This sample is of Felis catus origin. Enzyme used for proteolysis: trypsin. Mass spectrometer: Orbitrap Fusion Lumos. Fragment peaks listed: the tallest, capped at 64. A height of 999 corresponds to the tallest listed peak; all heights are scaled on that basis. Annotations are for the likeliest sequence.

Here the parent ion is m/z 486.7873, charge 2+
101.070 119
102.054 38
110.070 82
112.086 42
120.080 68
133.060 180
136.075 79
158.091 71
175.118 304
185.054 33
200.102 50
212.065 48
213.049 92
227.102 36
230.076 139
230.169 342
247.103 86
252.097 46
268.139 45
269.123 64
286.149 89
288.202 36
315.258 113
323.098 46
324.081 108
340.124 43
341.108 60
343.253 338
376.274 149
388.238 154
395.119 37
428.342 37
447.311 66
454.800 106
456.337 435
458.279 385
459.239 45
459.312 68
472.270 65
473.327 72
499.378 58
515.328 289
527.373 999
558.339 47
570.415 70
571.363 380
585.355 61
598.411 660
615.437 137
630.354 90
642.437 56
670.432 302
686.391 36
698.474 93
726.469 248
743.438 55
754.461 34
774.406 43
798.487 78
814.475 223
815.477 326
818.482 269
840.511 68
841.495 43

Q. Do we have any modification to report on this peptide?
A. Yes. Modification entry: a TMT 6/10/11-plex tag on the N-terminus.

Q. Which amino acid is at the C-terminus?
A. N, asparagine.

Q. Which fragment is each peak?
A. y(1)+ = 133.060, y(2)+ = 247.103, b(1)+ = 343.253, b(2)+ = 456.337, b(3)+ = 527.373, b(4)+ = 598.411, b(5)+ = 726.469, b(6)+ = 840.511, y(2)-NH3+ = 230.076, a(1)+ = 315.258, a(2)+ = 428.342, a(3)+ = 499.378, a(4)+ = 570.415, a(5)+ = 698.474, imm Q = 101.070, tag ion = 230.169

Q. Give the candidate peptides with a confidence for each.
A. (tmt)-LLAAQNN 98%

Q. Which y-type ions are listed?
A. y1 and y2.

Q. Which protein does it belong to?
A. L-fuconate dehydratase (ENOSF1, A0ABI7WES6), residues 437 to 443.

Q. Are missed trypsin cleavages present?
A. Zero missed sites.

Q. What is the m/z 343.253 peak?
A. m/z 343.253 is due to b(1)+, that is, the first residue (L), charge 1+.